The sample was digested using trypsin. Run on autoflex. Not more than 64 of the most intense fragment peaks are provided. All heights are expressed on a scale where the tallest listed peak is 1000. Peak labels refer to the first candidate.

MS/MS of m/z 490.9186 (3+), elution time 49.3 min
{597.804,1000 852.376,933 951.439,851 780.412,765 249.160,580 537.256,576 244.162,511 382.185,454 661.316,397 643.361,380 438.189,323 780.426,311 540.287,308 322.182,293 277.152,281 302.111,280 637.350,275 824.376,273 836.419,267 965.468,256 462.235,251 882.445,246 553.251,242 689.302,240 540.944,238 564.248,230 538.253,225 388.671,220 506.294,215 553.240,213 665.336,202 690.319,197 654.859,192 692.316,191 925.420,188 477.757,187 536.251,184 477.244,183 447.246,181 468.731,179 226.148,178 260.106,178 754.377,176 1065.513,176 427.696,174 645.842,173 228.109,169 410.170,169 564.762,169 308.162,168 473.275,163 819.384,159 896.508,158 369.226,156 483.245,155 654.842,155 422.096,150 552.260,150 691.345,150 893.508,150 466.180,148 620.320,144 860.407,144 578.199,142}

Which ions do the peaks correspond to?
y2+ +PK at 244.162, y4+ +YV at 506.294, y5+ +H at 643.361, y5++ at 322.182, y6+ +H at 780.412, y7+ +I at 893.508, y7++ at 447.246, y8++ +W at 540.287, y9++ +D at 597.804, b2+ +YL at 277.152, b5+ +DWI at 691.345, b7+ +HH at 965.468, b8++ +Y at 564.762, y10-NH3++ at 645.842, a2+ at 249.160, int HHY at 438.189, int HHYV at 537.256

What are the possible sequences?
YLDWIHHYVPK
Match probability: 99%

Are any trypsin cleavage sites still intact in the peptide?
Missed cleavages: none.